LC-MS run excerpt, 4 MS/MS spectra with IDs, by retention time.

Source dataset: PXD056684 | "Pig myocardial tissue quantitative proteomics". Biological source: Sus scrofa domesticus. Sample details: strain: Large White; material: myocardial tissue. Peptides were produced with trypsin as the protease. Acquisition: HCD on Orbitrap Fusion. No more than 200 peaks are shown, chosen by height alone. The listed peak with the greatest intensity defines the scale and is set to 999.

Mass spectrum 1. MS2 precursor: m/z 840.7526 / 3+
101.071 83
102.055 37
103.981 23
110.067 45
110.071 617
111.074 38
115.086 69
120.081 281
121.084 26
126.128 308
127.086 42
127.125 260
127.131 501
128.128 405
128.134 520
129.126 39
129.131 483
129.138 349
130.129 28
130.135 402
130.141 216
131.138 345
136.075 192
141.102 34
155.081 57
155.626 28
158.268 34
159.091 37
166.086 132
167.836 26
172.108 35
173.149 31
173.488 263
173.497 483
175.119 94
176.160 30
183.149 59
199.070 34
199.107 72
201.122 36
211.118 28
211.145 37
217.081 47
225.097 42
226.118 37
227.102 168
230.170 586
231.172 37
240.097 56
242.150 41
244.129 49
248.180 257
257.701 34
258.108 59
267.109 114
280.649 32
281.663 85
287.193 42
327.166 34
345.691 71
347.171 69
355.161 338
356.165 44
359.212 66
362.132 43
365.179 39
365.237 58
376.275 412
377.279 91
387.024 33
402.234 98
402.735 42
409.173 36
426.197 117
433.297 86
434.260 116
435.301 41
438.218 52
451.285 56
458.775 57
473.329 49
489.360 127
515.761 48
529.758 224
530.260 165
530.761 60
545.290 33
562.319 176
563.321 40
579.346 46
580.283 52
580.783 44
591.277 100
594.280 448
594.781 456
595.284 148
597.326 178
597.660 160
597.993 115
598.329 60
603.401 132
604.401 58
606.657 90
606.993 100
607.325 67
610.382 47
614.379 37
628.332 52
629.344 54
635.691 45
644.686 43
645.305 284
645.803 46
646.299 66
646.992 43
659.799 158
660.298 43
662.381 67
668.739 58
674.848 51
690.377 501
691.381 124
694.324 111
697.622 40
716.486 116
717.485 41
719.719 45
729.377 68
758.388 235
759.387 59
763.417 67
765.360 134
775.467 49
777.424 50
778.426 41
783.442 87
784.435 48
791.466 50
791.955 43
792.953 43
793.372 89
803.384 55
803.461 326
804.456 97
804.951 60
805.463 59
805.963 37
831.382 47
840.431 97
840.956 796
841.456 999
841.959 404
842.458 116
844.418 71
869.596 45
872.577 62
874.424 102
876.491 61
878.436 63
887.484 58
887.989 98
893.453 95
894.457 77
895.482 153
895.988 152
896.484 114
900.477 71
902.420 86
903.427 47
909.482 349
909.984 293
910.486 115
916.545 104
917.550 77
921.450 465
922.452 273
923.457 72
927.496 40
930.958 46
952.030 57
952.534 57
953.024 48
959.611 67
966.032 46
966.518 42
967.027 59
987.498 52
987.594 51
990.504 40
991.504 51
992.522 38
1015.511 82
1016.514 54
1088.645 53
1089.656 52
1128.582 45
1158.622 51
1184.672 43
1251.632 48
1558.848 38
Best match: [+229.1629]-EWTM[+15.9949]PQPGPPYDVQVFEVR, 0.90
Molecular formula: C113[13C]4H171N26[15N]O33S; Theoretical neutral mass: 2519.2358 Da; Matched intensity: 24%; Bonds covered: 8 of 18; Residues the ladder does not order: T3-M4, P5-G8, P10-D12, Q14-V18
Fragment annotation: tag ion 230.170, tag reporter 128.134, tag reporter 127.131, tag reporter 129.131, tag reporter 128.128, tag reporter 130.135, tag reporter 129.138, tag reporter 131.138, tag reporter 126.128, imm F 120.081, tag reporter 127.125, tag reporter 130.141, imm Y 136.075, y1+ 175.119, b4+ 793.372, imm Q 101.071, b4-CH4SO+ 729.377, b1+ 359.212, y7+ 876.491, b3-H2O+ 628.332, y11++ 674.848, y6+ 777.424, y10+ 1251.632, y6+ isotope 778.426, tag reporter 129.126, imm E 102.055, imm W 159.091, tag ion isotope 231.172, b2+ 545.290, tag reporter 130.129, imm F isotope 121.084

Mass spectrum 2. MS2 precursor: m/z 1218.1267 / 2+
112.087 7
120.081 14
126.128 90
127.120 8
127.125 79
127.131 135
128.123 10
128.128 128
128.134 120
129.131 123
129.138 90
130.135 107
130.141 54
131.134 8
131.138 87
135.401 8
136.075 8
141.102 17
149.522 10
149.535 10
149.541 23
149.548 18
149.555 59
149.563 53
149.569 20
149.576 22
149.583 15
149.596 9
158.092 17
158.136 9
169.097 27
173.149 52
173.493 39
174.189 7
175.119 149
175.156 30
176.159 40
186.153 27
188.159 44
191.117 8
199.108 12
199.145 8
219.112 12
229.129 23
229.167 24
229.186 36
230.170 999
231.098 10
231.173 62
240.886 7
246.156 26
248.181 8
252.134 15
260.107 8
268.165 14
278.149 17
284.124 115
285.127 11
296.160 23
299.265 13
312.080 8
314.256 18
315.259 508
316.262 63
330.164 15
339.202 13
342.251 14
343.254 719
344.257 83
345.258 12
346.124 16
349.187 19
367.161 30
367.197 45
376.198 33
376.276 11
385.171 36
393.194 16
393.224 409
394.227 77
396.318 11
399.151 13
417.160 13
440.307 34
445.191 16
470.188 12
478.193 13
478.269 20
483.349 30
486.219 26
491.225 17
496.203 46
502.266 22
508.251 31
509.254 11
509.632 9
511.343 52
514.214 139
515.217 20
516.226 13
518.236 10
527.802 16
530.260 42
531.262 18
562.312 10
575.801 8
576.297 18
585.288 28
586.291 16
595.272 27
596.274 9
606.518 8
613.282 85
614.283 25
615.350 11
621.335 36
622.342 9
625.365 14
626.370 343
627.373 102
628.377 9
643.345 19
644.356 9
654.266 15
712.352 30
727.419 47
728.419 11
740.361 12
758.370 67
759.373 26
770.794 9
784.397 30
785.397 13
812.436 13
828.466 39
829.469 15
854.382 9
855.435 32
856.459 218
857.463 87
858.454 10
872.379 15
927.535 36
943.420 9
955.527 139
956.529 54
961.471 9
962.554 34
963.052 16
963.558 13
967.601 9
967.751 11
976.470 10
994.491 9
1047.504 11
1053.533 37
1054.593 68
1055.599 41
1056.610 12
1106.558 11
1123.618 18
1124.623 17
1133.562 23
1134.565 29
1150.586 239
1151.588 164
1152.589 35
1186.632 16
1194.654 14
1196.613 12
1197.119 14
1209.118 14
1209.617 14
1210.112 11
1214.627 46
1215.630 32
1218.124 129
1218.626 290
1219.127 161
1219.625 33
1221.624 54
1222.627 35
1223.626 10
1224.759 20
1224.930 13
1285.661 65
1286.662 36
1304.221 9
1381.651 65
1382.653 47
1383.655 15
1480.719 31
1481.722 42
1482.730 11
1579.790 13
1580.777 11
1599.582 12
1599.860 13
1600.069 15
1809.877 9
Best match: [+229.1629]-LPADTEVVC[+57.0215]APPTAYIDFAR, 0.99
Molecular formula: C107[13C]4H172N25[15N]O33S; Theoretical neutral mass: 2434.2405 Da; Matched intensity: 84%; Bonds covered: 18 of 19; Residues the ladder does not order: P12-T13
Fragment annotation: tag ion 230.170, b1+ 343.254, a1+ 315.259, y3+ 393.224, b4+ 626.370, parent++ isotope 1218.626, y10+ 1150.586, b6+ 856.459, y10+ isotope 1151.588, parent++ 2nd isotope 1219.127, y1+ 175.119, b7+ 955.527, int. PADTE 514.214, tag reporter 127.131, parent++ 1218.124, tag reporter 128.128, tag reporter 129.131, tag reporter 128.134, int. PAD 284.124, tag reporter 130.135, b4+ isotope 627.373, tag reporter 129.138, tag reporter 126.128, tag reporter 131.138, b6+ isotope 857.463, int. PADTEV 613.282, b1+ isotope 344.257, tag reporter 127.125, y3+ isotope 394.227, b8+ 1054.593, b10+ 1285.661, y12+ 1381.651, a1+ isotope 316.262, tag ion isotope 231.173, y11+ 1221.624, b7+ isotope 956.529, tag reporter 130.141, b3+ 511.343, b5+ 727.419, y12+ isotope 1382.653, b9+ 1214.627, int. APPT 367.197, y13+ isotope 1481.722, int. PPTAY 530.260, b8+ isotope 1055.599, a6+ 828.466, y9+ 1053.533, int. PADT 385.171, y5+ 621.335, a7+ 927.535, b10+ isotope 1286.662, y11+ isotope 1222.627, y10+ 2nd isotope 1152.589, b2+ 440.307, parent++ 3rd isotope 1219.625, y3-NH3+ 376.198, b9+ isotope 1215.630, y7+ 855.435, y13+ 1480.719, y4+ 508.251, y6+ 784.397, a3+ 483.349, y10-NH3+ isotope 1134.565, int. PA 169.097, y2+ 246.156, int. PADTEV isotope 614.283, y10-NH3+ 1133.562, y2-NH3+ 229.129, int. PPT 296.160, int. PADTE isotope 515.217, int. PPTAYI 643.345, int. PPTAY isotope 531.262, int. PA-CO 141.102, int. PPT-H2O 278.149, y4-NH3+ 491.225, y1-NH3+ 158.092, a9+ 1186.632, int. DTE 346.124, int. DTEV 445.191, y12+ 2nd isotope 1383.655, int. TEV 330.164, a6+ isotope 829.469, parent-H2O++ 1209.118, parent-H2O++ isotope 1209.617, imm F 120.081, int. ADTE 417.160, y14+ 1579.790, y6+ isotope 785.397, b8+ 2nd isotope 1056.610, b9-H2O+ 1196.613, b1+ 2nd isotope 345.258, int. FA 219.112, int. PT 199.108, parent-H2O++ 2nd isotope 1210.112, y13+ 2nd isotope 1482.730, int. PAD isotope 285.127, y4+ isotope 509.254, b5+ isotope 728.419, y11+ 2nd isotope 1223.626, tag reporter 128.123, int. TE 231.098, y5+ isotope 622.342, y16+ 1809.877, b4+ 2nd isotope 628.377, imm Y 136.075, int. FA-CO 191.117, int. VV 199.145, int. VC[+57.0215] 260.107, tag reporter 131.134, tag reporter 127.120, y10++ 575.801, imm R-NH3 112.087

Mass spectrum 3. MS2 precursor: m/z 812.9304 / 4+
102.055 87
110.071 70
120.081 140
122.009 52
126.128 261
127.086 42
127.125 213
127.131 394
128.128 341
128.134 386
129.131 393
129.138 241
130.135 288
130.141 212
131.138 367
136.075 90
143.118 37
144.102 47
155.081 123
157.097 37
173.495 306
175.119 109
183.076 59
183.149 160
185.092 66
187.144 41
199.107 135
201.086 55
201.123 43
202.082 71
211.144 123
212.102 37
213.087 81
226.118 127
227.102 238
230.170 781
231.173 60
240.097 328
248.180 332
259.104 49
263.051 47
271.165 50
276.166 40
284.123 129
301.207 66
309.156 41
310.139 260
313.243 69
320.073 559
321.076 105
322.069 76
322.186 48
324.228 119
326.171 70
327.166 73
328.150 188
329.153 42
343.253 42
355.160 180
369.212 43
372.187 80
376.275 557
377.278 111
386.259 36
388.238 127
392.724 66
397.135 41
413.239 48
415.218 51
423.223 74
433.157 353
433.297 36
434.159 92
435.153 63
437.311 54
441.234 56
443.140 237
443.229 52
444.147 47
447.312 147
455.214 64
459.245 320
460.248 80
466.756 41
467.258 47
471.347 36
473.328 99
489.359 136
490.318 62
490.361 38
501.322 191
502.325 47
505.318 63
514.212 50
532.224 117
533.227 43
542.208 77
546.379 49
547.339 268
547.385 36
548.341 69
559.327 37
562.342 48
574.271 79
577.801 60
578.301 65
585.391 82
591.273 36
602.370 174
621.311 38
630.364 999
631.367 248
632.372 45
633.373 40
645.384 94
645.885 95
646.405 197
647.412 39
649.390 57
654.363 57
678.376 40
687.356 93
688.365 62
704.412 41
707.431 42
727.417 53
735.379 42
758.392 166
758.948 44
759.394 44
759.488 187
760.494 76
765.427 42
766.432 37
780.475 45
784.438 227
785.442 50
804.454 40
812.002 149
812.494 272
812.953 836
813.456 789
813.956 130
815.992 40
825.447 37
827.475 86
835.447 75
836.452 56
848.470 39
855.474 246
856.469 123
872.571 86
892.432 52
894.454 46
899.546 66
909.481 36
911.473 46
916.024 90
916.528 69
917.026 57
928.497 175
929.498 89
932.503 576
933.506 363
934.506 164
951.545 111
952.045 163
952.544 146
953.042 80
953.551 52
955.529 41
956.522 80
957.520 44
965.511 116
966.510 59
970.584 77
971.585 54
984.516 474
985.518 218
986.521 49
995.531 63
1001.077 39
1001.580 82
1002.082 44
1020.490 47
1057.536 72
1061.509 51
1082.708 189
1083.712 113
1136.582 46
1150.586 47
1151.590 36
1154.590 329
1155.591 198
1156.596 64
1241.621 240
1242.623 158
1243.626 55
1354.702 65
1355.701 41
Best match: [+229.1629]-ASLEPGAEPETIVNSGLISPEGLAIDHFR, 0.99
Molecular formula: C141[13C]4H231N36[15N]O47; Theoretical neutral mass: 3247.6928 Da; Matched intensity: 46%; Bonds covered: 19 of 28; Residues the ladder does not order: P9-L17, G22-L23
Fragment annotation: b4+ 630.364, tag ion 230.170, b8+ 984.516, tag reporter 127.131, tag reporter 129.131, tag reporter 128.134, tag reporter 131.138, tag reporter 128.128, y10+ 1154.590, y3+ 459.245, tag reporter 130.135, tag reporter 126.128, int. PET-H2O 310.139, b4+ isotope 631.367, b7+ 855.474, tag reporter 129.138, y11+ 1241.621, b6+ 784.438, b8+ isotope 985.518, tag reporter 127.125, tag reporter 130.141, y10+ isotope 1155.591, b3+ 501.322, int. PET 328.150, int. EPGA 355.160, y8+ 928.497, a4+ 602.370, y6+ 758.392, y11+ isotope 1242.623, imm F 120.081, int. EPG 284.123, b2+ 388.238, int. PGA 226.118, b7+ isotope 856.469, y1+ 175.119, a3+ 473.328, y5+ 687.356, y8+ isotope 929.498, imm E 102.055, a7+ 827.475, y3+ isotope 460.248, int. NSGL 372.187, a8+ 956.522, y4+ 574.271, y9+ 1057.536, imm H 110.071, b1+ 301.207, y10++ isotope 578.301, y12+ 1354.702, y10+ 2nd isotope 1156.596, y5+ isotope 688.365, tag ion isotope 231.173, y10++ 577.801, y3-H2O+ 441.234, y11+ 2nd isotope 1243.626, b5+ 727.417, b6+ isotope 785.442, b8+ 2nd isotope 986.521, int. NSG 259.104, int. LAID 413.239, y2+ 322.186, b3+ isotope 502.325, y10-H2O+ 1136.582, y8-NH3+ 911.473, b4+ 2nd isotope 632.372, a8+ isotope 957.520, y6+ isotope 759.394, int. PET isotope 329.153, y12+ isotope 1355.701, y11++ 621.311

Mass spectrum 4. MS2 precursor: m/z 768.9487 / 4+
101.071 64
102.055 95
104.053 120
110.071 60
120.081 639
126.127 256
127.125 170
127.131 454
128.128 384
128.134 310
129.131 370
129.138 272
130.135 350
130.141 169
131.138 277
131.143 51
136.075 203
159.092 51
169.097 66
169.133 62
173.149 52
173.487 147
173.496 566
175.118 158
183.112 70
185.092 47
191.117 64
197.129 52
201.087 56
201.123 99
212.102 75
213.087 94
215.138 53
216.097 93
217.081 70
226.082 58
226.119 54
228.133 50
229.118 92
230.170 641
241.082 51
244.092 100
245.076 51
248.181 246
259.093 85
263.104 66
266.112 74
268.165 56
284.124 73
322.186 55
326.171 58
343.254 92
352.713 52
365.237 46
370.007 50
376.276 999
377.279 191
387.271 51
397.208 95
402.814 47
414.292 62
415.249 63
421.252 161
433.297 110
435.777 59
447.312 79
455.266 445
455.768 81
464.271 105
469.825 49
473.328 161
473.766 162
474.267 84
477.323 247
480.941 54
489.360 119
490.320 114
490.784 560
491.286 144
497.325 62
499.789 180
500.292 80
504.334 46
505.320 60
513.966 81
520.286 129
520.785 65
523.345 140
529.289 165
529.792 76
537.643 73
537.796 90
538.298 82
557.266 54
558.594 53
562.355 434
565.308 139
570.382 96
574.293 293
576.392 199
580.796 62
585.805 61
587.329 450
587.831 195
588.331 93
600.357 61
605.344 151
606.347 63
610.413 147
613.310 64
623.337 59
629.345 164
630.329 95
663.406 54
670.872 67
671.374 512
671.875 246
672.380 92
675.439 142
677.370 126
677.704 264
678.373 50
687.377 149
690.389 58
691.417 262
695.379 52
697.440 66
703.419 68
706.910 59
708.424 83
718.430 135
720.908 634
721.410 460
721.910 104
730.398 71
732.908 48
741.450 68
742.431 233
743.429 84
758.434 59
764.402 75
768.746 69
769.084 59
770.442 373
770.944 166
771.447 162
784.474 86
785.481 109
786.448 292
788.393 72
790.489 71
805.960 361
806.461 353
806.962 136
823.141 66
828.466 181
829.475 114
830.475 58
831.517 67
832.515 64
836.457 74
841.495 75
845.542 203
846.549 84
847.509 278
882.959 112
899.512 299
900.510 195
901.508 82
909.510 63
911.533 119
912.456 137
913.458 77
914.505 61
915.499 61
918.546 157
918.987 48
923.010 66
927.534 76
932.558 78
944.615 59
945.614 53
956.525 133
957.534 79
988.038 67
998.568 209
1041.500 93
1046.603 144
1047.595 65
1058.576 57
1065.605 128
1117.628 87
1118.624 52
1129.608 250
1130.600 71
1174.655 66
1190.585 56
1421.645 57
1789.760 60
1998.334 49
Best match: [+229.1629]-K[+229.1629]DEDQVPAVVAFSQGVVGLIWK[+229.1629], 0.99
Molecular formula: C134[13C]12H233N30[15N]3O38; Theoretical neutral mass: 3071.7628 Da; Matched intensity: 39%; Bonds covered: 12 of 21; Residues the ladder does not order: K1-D4, P7-A8, V10-A11, F12-S13, Q14-V16, G18-L19
Fragment annotation: y1+ 376.276, tag ion 230.170, imm F 120.081, b9++ 720.908, b8++ 671.374, b9++ isotope 721.410, tag reporter 127.131, b6++ 587.329, y2+ 562.355, tag reporter 128.128, tag reporter 129.131, b11++ 805.960, b11++ isotope 806.461, tag reporter 130.135, tag reporter 128.134, tag reporter 131.138, tag reporter 129.138, tag reporter 126.127, b8++ isotope 671.875, y5+ 845.542, b6++ isotope 587.831, y1+ isotope 377.279, tag reporter 127.125, tag reporter 130.141, b4++ 473.766, y3+ 675.439, b11++ 2nd isotope 806.962, b9++ 2nd isotope 721.910, imm E 102.055, b6++ 2nd isotope 588.331, b8++ 2nd isotope 672.380, b5++ 537.796, b4++ isotope 474.267, y5+ isotope 846.549, b5++ isotope 538.298, b13++ 923.010, imm Q 101.071, b13-NH3++ 914.505, y6+ 944.615, int. VPA 268.165, y6+ isotope 945.614, tag reporter 131.143, imm W 159.092
Further peaks fit a co-eluting peptide: [+229.1629]-LPGISETAMIFAGVDVTK[+229.1629] (3+), giving y2+ 477.323, b3+ 497.325, y3+ 576.392, b4+ 610.413, y4+ 691.417, b5+ 697.440, y5+ 790.489, y6+ 847.509, y7+ 918.546, b7+ 927.534, b8+ 998.568, b9+ 1129.608